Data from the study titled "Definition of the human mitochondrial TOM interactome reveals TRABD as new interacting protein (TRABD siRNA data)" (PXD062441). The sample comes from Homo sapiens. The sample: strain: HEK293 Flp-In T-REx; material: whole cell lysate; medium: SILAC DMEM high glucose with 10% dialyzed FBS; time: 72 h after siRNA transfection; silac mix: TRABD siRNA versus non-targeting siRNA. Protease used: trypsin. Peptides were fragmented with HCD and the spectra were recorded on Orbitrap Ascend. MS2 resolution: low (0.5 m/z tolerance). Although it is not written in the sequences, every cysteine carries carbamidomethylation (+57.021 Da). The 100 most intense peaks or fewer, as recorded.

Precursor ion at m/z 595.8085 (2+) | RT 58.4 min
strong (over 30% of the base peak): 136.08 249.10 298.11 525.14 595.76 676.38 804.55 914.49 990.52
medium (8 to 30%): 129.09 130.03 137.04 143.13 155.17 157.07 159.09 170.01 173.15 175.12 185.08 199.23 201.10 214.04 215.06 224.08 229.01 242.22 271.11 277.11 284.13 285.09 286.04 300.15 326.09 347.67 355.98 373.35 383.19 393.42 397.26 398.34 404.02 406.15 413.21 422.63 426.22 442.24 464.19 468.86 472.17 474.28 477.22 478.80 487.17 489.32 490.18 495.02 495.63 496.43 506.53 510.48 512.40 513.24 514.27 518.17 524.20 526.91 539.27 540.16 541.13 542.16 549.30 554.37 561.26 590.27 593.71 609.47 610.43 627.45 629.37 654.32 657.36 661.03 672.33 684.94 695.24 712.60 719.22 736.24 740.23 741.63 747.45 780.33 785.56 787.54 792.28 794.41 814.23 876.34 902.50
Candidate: YLELCVDLR(+10)
Estimated probability: 99%
Other possibilities: none found
Calculated mass: 1189.6041 Da
Bond coverage: 6 of 8
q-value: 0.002
Source protein: Eukaryotic translation initiation factor 3 subunit A (EIF3A, Q14152)
Precursor neutral mass: 1189.602 Da
Order taken from the database: Y1-L2, C5-V6
Assignments: 914.49 (y7); 249.10 (a2); 298.11 (y2); 185.08 (y1); 413.21 (y3); 672.33 (y5); 277.11 (b2); 406.15 (b3); 654.32 (y5-H2O)